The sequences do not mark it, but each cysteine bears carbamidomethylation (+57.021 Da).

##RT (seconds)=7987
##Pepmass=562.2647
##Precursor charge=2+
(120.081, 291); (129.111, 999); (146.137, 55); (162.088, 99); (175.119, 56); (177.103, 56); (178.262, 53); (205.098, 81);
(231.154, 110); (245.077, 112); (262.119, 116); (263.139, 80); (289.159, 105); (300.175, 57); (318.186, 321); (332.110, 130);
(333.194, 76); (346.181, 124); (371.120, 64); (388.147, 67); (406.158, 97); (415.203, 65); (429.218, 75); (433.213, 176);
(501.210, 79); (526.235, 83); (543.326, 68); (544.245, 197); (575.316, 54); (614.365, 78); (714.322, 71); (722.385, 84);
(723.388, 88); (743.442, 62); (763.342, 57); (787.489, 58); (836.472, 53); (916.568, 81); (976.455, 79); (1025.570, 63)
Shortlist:
1. FGGVFEHSPF (prob. 80%)
Measured neutral mass: 1122.515 Da
Peak annotations: 263.14 (y2), 763.34 (y6), 976.46 (y9), 205.10 (b2), 262.12 (b3), 177.10 (a2), 120.08 (imm F)

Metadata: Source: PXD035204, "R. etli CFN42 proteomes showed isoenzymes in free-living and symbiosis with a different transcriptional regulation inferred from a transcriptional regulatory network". The sample was taken from Rhizobium etli CFN 42. Experimental condition: strain: CFN42; material: free-living cells; setting: free-living culture; time: 6 h growth; medium: minimal medium with ammonium chloride and succinate. Proteolytic enzyme: trypsin. Measured on LTQ (HCD).